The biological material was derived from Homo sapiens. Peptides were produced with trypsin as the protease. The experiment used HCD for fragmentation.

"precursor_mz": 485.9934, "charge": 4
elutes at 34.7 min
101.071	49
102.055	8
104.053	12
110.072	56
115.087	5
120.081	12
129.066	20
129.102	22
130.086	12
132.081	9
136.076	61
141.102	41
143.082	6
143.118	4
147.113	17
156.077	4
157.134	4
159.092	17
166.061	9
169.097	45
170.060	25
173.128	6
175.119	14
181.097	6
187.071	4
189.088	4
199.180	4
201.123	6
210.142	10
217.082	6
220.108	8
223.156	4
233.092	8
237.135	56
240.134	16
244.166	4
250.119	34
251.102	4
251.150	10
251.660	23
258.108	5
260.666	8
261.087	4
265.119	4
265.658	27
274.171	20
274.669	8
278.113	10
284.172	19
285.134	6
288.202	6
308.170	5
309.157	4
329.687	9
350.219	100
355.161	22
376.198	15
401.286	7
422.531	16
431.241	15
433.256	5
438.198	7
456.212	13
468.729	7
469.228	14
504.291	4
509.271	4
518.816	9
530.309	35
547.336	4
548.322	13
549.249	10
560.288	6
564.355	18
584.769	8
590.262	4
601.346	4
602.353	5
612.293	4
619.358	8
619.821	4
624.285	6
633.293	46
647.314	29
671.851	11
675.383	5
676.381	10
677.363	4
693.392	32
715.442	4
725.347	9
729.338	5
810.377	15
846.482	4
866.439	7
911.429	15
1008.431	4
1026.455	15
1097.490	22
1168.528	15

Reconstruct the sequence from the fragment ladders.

For precursor m/z 485.9934 and charge 4+: neutral mass 1939.944 Da.

Beginning at water plus a proton (19.018), read the y ions from the C-terminus:
y1 147.113: +128.095 = K
y2 284.172: +137.059 = H
y3 431.241: +147.069 = F
y4 560.288: +129.047 = E
y5 647.314: +87.026 = S
y6 810.377: +163.063 = Y
y7 911.429: +101.052 = T
y8 1026.455: +115.026 = D
y9 1097.490: +71.035 = A
y10 1168.528: +71.038 = A
Mass difference, last y ion to MH+: 772.42 = a stretch that the mass alone does not identify

b series (read from the N-terminus; start 1.007, a proton):
b2 237.135: +236.128 = maybe H + V; order not shown
b3 350.219: +113.084 = L/I
b5 548.322: +198.103 = maybe P + T; order not shown
b6 676.381: +128.059 = Q

The complement of y 1168.528 lies 97.05 from b 676.381: P

Sequence with mass gaps: {236.128}L{198.103}QPAADTYSEFHK. Leu and Ile weigh the same, so both are written L.

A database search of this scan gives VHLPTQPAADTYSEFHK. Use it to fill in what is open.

The gap of 236.128 is VH, calculated 236.127.
The gap of 198.103 is PT, calculated 198.100.
Total: 1939.943 Da calculated, 1939.944 Da from the precursor.

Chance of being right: 99%
Marked peaks: 147.113 is y1; 284.172 is y2; 431.241 is y3; 560.288 is y4; 647.314 is y5; 810.377 is y6; 911.429 is y7; 456.212 is y7²⁺; 1026.455 is y8; 1097.490 is y9; 549.249 is y9²⁺; 1168.528 is y10; 584.769 is y10²⁺; 633.293 is y11²⁺; 422.531 is y11³⁺; 237.135 is b2; 350.219 is b3; 548.322 is b5; 676.381 is b6; 129.102 is y1-H2O; 130.086 is y1-NH3; 624.285 is y11-H2O²⁺; 530.309 is b5-H2O; 265.658 is b5-H2O²⁺; 329.687 is b6-H2O²⁺; 115.087 is AA-CO internal; 141.102 is PA-CO internal; 143.082 is AA internal; 169.097 is PA internal; 187.071 is AD internal; 189.088 is DT-CO internal; 217.082 is DT internal; 223.156 is HL-CO internal; 233.092 is YS-H2O internal; 240.134 is PAA internal; 251.102 is YS internal; 251.150 is HL internal; 258.108 is AAD internal; 265.119 is TY internal; 285.134 is FH internal; 355.161 is PAAD internal; 101.071 is Q immonium; 102.055 is E immonium; 110.072 is H immonium; 120.081 is F immonium; 136.076 is Y immonium